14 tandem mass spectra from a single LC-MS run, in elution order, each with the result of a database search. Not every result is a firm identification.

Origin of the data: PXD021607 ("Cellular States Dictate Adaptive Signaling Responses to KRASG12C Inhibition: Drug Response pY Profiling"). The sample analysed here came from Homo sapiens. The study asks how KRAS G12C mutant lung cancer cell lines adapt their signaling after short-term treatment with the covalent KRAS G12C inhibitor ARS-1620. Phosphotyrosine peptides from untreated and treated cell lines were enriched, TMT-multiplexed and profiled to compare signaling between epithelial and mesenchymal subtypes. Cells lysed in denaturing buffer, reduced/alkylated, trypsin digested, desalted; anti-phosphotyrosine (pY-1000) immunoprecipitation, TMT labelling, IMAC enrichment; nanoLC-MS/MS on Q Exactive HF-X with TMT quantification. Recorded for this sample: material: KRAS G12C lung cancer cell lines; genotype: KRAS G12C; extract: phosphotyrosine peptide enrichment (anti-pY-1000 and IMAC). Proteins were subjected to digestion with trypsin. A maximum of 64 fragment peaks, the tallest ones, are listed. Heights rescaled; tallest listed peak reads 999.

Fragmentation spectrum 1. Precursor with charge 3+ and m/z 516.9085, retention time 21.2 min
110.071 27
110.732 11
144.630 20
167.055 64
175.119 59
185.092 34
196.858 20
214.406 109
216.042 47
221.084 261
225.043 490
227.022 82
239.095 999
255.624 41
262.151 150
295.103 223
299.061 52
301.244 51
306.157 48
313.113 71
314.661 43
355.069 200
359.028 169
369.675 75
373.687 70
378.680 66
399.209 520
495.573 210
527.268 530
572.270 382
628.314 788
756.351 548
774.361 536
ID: [+229.1629]-VY[+79.9663]TTM[+15.9949]TQHSR
ID confidence: 0.99
Formula: C59[13C]4H103N17[15N]O23PS; Calculated mass: 1547.7006 Da; Matched intensity: 56%; Bond coverage: 7 of 9; From protein: Protein AHNAK2 (AHNAK2, Q8IVF2)
Assigned peaks: 175.119 y1, 262.151 y2, 399.209 y3, 527.268 y4, 628.314 y5, 314.661 y5^2, 572.270 b2, 774.361 b4, 255.624 y4-17^2, 756.351 b4-18, 301.244 a1, 495.573 prec-64^3, 110.071 immonium H, 216.042 immonium Y(ph)

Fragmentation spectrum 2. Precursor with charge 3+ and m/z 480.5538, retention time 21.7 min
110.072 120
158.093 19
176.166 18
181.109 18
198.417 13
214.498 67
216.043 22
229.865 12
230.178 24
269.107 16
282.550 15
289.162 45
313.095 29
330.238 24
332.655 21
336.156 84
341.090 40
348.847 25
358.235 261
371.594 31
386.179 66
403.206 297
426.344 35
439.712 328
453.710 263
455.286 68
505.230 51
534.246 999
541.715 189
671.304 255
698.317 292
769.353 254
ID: [+229.1629]-QPY[+79.9663]AHMNGGR
ID confidence: 0.99
Formula: C55[13C]4H92N18[15N]O19PS; Calculated mass: 1438.6380 Da; Matched intensity: 84%; Bond coverage: 7 of 9; From protein: Insulin-like growth factor 1 receptor (IGF1R, P08069)
Assigned peaks: 289.162 y3, 403.206 y4, 534.246 y5, 671.304 y6, 336.156 y6^2, 541.715 y9^2, 358.235 b1, 455.286 b2, 698.317 b3, 769.353 b4, 453.710 b5^2, 158.093 y1-17, 386.179 y4-17, 330.238 a1, 269.107 internal-HM, 313.095 internal-PY[+79.9663]-28, 341.090 internal-PY[+79.9663], 110.072 immonium H, 216.043 immonium Y(ph)

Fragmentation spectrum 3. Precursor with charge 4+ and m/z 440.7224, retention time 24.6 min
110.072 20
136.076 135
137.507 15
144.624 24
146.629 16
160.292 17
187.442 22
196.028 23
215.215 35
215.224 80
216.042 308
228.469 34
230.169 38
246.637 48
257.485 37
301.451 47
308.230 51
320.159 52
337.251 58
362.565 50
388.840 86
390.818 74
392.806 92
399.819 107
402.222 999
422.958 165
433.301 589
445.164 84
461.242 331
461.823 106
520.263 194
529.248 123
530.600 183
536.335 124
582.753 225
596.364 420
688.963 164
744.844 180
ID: [+229.1629]-GDERPHY[+79.9663]YGK[+229.1629]
ID confidence: 0.85
Alternative assignments: other (0.15)
Formula: C70[13C]8H117N18[15N]2O24P; Calculated mass: 1758.8496 Da; Matched intensity: 62%; Bond coverage: 4 of 9; From protein: Choline transporter-like protein 2 (SLC44A2, Q8IWA5)
Assigned peaks: 433.301 y2, 596.364 y3, 402.222 b2, 461.242 b6^2, 582.753 b7^2, 388.840 b7^3, 520.263 internal-ERPH, 110.072 immonium H, 136.076 immonium Y, 216.042 immonium Y(ph), 230.169 intact tag

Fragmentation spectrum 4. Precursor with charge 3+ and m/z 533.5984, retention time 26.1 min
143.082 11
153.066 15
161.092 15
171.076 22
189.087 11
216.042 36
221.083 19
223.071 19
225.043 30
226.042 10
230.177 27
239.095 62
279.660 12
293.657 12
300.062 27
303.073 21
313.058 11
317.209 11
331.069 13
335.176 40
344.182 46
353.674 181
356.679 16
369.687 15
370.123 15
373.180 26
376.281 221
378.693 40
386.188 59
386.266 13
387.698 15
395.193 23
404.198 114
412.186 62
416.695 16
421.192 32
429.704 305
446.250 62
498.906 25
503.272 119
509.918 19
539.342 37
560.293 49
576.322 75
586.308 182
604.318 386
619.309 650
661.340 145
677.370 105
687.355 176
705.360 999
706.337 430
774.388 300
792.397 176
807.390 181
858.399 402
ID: [+229.1629]-SEGTTSTSY[+79.9663]K[+229.1629]
ID confidence: 0.99
Formula: C59[13C]8H110N13[15N]2O27P; Calculated mass: 1597.7642 Da; Matched intensity: 74%; Bond coverage: 9 of 9; From protein: Palmitoyltransferase ZDHHC5 (ZDHHC5, Q9C0B5)
Assigned peaks: 376.281 y1, 619.309 y2, 706.337 y3, 353.674 y3^2, 807.390 y4, 404.198 y4^2, 317.209 b1, 446.250 b2, 503.272 b3, 604.318 b4, 705.360 b5, 792.397 b6, 395.193 y4-18^2, 586.308 b4-18, 687.355 b5-18, 774.388 b6-18, 576.322 a4, 677.370 a5, 161.092 internal-TS-28, 171.076 internal-TS-18, 189.087 internal-TS, 303.073 internal-SY[+79.9663]-28, 313.058 internal-SY[+79.9663]-18, 331.069 internal-SY[+79.9663], 216.042 immonium Y(ph)

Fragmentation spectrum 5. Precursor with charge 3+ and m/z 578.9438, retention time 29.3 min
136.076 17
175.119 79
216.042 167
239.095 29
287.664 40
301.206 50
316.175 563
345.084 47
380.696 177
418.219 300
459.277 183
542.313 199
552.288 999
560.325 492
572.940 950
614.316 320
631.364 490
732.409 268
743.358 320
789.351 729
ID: [+229.1629]-AGTTATY[+79.9663]EGRWGR
ID confidence: 0.98
Formula: C69[13C]4H113N21[15N]O25P; Calculated mass: 1733.8089 Da; Matched intensity: 73%; Bond coverage: 10 of 12; From protein: Plakophilin-2 (PKP2, Q99959)
Assigned peaks: 175.119 y1, 418.219 y3, 287.664 y4^2, 316.175 y5^2, 380.696 y6^2, 301.206 b1, 459.277 b3, 560.325 b4, 631.364 b5, 732.409 b6, 614.316 y5-17, 743.358 y6-17, 542.313 b4-18, 572.940 prec-18^3, 345.084 internal-TY[+79.9663], 136.076 immonium Y, 216.042 immonium Y(ph)

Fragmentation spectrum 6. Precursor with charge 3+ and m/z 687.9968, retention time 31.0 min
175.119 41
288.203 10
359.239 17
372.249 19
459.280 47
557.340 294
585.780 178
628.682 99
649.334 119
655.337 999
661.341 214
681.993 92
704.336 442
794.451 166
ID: [+229.1629]-AASPY[+79.9663]SQRPAS[+79.9663]PTAIR
ID confidence: 0.80
Alternative assignments: [+229.1629]-AASPYS[+79.9663]QRPAS[+79.9663]PTAIR (0.10); other (0.10)
From protein: Plakophilin-4 (PKP4, Q99569)
Assigned peaks, assuming the first: 175.119 y1, 288.203 y2, 359.239 y3, 557.340 y5, 372.249 b2, 459.280 b3, 585.780 b8^2, 794.451 y8-98, 704.336 b11-98^2, 655.337 prec-98^3, 681.993 prec-18^3

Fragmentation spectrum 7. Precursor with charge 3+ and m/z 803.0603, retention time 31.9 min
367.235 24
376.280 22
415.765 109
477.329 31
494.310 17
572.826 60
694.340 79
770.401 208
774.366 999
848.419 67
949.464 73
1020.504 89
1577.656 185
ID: [+229.1629]-GK[+229.1629]ADGGAEY[+79.9663]ATY[+79.9663]QTK[+229.1629]
ID confidence: 0.98
Formula: C91[13C]12H164N21[15N]3O37P2; Calculated mass: 2406.1478 Da; Matched intensity: 47%; Bond coverage: 7 of 14
Assigned peaks: 376.280 y1, 477.329 y2, 848.419 y4, 949.464 y5, 1020.504 y6, 1577.656 y11, 415.765 b4^2, 572.826 b8^2, 694.340 b9^2, 770.401 prec-98^3

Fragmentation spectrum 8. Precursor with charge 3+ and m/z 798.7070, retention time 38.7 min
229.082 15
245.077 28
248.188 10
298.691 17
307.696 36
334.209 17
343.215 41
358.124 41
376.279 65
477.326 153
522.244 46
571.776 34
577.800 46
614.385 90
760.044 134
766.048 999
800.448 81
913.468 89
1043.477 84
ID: [+42.0106]-ADELS[+79.9663]EK[+229.1629]QVY[+79.9663]DAHTK[+229.1629]
ID confidence: 0.99
Formula: C92[13C]8H160N22[15N]2O39P2; Calculated mass: 2393.0959 Da; Matched intensity: 93%; Bond coverage: 9 of 14; From protein: Caveolin-1 (CAV1, Q03135)
Assigned peaks: 376.279 y1, 477.326 y2, 614.385 y3, 307.696 y3^2, 343.215 y4^2, 800.448 y5, 1043.477 y6, 522.244 y6^2, 571.776 y7^2, 229.082 b2, 358.124 b3, 298.691 y3-18^2, 334.209 y4-18^2, 913.468 y11-98^2, 577.800 b8-98^2, 766.048 prec-98^3, 245.077 internal-DE

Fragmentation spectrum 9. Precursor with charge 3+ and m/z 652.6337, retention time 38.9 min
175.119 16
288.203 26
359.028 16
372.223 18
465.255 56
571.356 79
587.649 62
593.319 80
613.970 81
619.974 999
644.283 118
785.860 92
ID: [+229.1629]-GGVGSRADY[+79.9663]DTLS[+79.9663]LR
ID confidence: 0.55
Alternative assignments: [+229.1629]-GGVGSRADY[+79.9663]DT[+79.9663]LSLR (0.30)
From protein: Plakophilin-3 (PKP3, Q9Y446)
Assigned peaks, assuming the first: 175.119 y1, 288.203 y2, 372.223 b6^2, 465.255 b8^2, 644.283 b10^2, 571.356 y5-98, 785.860 b13-98^2, 619.974 prec-98^3

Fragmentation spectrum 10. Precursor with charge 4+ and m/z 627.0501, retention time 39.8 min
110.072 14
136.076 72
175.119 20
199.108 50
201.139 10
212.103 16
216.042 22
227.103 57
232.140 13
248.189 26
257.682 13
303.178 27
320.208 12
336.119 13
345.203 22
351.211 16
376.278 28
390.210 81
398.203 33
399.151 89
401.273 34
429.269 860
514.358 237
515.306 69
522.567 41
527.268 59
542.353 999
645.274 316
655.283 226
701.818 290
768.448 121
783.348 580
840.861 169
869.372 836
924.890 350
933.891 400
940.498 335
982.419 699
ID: [+229.1629]-AQIPEGDYLSY[+79.9663]REFHSAGR
ID confidence: 0.99
Formula: C105[13C]4H163N29[15N]O36P; Calculated mass: 2504.1688 Da; Matched intensity: 97%; Bond coverage: 13 of 18; From protein: Erbin (ERBIN, Q96RT1)
Assigned peaks: 175.119 y1, 232.140 y2, 303.178 y3, 390.210 y4, 527.268 y5, 645.274 y10^2, 701.818 y11^2, 783.348 y12^2, 522.567 y12^3, 840.861 y13^2, 869.372 y14^2, 933.891 y15^2, 982.419 y16^2, 655.283 y16^3, 429.269 b2, 542.353 b3, 768.448 b5, 940.498 b7, 924.890 y15-18^2, 401.273 a2, 514.358 a3, 199.108 internal-PE-28, 227.103 internal-PE, 336.119 internal-GDY, 399.151 internal-PEGD, 110.072 immonium H, 136.076 immonium Y, 216.042 immonium Y(ph)

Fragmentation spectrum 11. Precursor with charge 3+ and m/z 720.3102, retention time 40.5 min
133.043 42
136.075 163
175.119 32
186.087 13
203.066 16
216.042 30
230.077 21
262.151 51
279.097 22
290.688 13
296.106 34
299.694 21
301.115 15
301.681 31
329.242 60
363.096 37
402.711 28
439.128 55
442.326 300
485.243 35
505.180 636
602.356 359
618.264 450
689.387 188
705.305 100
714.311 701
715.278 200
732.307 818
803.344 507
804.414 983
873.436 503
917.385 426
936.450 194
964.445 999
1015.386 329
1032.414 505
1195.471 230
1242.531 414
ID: [+229.1629]-VIC[+57.0215]SDC[+57.0215]YDNANIY[+79.9663]SR
ID confidence: 0.99
Formula: C84[13C]4H137N23[15N]O33PS2; Calculated mass: 2157.9063 Da; Matched intensity: 92%; Bond coverage: 14 of 14; From protein: Leucine-rich repeats and immunoglobulin-like domains protein 2 (LRIG2, O94898)
Assigned peaks: 175.119 y1, 262.151 y2, 505.180 y3, 618.264 y4, 732.307 y5, 803.344 y6, 917.385 y7, 1032.414 y8, 1195.471 y9, 329.242 b1, 442.326 b2, 602.356 b3, 689.387 b4, 804.414 b5, 964.445 b6, 1242.531 b8, 715.278 y5-17, 1015.386 y8-17, 936.450 a6, 714.311 prec-18^3, 186.087 internal-NA, 203.066 internal-SD, 230.077 internal-DN, 279.097 internal-YD, 301.115 internal-DNA, 363.096 internal-C[+57.0215]SD, 439.128 internal-DC[+57.0215]Y, 133.043 immonium C(cam), 136.075 immonium Y, 216.042 immonium Y(ph)

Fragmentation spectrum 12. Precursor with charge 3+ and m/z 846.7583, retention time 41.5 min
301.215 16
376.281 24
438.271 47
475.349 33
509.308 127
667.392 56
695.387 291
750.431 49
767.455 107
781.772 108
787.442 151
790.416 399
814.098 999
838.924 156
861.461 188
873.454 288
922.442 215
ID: [+229.1629]-AHAWPS[+79.9663]PY[+79.9663]K[+229.1629]DYEVK[+229.1629]
ID confidence: 0.95
Formula: C104[13C]12H173N22[15N]3O34P2; Calculated mass: 2537.2366 Da; Matched intensity: 87%; Bond coverage: 8 of 13; From protein: Retinoic acid-induced protein 3 (GPRC5A, Q8NFJ5)
Assigned peaks: 376.281 y1, 475.349 y2, 767.455 y4, 790.416 y8^2, 922.442 y10^2, 301.215 b1, 438.271 b2, 509.308 b3, 695.387 b4, 750.431 y4-17, 873.454 y10-98^2, 861.461 b6-98, 667.392 a4, 814.098 prec-98^3

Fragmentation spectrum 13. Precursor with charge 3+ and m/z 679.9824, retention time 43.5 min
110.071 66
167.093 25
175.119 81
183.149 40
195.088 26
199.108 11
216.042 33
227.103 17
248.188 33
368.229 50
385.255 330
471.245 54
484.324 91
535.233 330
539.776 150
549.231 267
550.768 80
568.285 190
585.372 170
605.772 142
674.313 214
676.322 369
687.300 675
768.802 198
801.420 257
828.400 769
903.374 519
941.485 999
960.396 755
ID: [+229.1629]-Y[+79.9663]VDSEGHLY[+79.9663]TVPIR
ID confidence: 0.99
Formula: C83[13C]4H135N20[15N]O31P2; Calculated mass: 2036.9213 Da; Matched intensity: 89%; Bond coverage: 9 of 13; From protein: Caveolin-1 (CAV1, Q03135)
Assigned peaks: 175.119 y1, 385.255 y3, 484.324 y4, 585.372 y5, 828.400 y6, 941.485 y7, 471.245 y7^2, 539.776 y8^2, 568.285 y9^2, 676.322 y11^2, 687.300 b3, 903.374 b5, 960.396 b6, 549.231 b7^2, 605.772 b8^2, 368.229 y3-17, 768.802 b10-18^2, 674.313 prec-17^3, 167.093 internal-GH-28, 195.088 internal-GH, 110.071 immonium H, 216.042 immonium Y(ph)

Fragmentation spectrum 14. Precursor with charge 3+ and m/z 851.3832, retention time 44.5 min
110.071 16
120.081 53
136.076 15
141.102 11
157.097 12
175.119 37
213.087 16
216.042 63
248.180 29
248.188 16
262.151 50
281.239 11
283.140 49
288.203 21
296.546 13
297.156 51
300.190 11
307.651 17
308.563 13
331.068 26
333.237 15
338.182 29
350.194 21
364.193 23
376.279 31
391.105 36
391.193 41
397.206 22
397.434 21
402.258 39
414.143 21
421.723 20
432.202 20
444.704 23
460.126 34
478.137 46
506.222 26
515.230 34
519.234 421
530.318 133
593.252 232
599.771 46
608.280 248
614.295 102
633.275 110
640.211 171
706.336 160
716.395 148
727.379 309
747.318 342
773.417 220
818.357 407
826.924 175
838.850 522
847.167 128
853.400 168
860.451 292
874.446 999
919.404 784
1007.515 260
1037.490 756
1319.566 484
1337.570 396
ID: [+229.1629]-ATQWGSFY[+79.9663]SPAQTANNPC[+57.0215]SR
ID confidence: 0.95
Formula: C104[13C]4H160N30[15N]O37PS; Calculated mass: 2551.1154 Da; Matched intensity: 53%; Bond coverage: 14 of 19; From protein: UPF0606 protein KIAA1549 (KIAA1549, Q9HCM3)
Assigned peaks: 175.119 y1, 262.151 y2, 519.234 y4, 633.275 y5, 747.318 y6, 818.357 y7, 919.404 y8, 608.280 y11^2, 402.258 b2, 530.318 b3, 716.395 b4, 773.417 b5, 860.451 b6, 1007.515 b7, 1337.570 b9, 515.230 y9-18^2, 599.771 y11-17^2, 1319.566 b9-18, 297.156 internal-PAQ, 331.068 internal-Y[+79.9663]S, 391.105 internal-FY[+79.9663], 460.126 internal-SFY[+79.9663]-18, 478.137 internal-SFY[+79.9663], 120.081 immonium F, 136.076 immonium Y, 216.042 immonium Y(ph)